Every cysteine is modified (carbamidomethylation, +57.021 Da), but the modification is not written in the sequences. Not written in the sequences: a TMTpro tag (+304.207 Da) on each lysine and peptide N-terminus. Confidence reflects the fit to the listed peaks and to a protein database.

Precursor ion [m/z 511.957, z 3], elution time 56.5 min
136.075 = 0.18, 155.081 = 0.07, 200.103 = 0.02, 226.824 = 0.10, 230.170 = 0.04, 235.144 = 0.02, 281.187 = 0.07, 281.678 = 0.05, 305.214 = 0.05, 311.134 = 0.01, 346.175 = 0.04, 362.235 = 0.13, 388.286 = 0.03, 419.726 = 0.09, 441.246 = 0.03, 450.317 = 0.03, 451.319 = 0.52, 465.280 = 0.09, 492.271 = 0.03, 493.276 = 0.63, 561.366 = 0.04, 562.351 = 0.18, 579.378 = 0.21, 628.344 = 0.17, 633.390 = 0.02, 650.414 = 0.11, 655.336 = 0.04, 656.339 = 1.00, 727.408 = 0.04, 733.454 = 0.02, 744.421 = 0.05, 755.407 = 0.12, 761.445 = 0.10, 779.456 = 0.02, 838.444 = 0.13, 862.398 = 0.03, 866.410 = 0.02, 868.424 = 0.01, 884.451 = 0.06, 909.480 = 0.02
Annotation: 136.075 immonium Y, 200.103 internal-AQ, 281.678 y2-NH3^2+, 305.214 intact tag, 362.235 b1, 451.319 y1, 465.280 a2, 493.276 b2, 561.366 y2-H2O, 562.351 y2-NH3, 579.378 y2, 628.344 a3, 633.390 y3-NH3, 650.414 y3, 656.339 b3, 727.408 a4, 755.407 b4, 761.445 y4-H2O, 779.456 y4, 884.451 b5
Candidate peptides: {"GMYVT(fo)AQK": "90%"}
Modified residues: formylation on T5
Elemental formula: C56[13C]14H114N12[15N]4O19S
Intensity explained: 81%
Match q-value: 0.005

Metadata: Proteins were proteolysed with trypsin. Acquired on Orbitrap Fusion Lumos.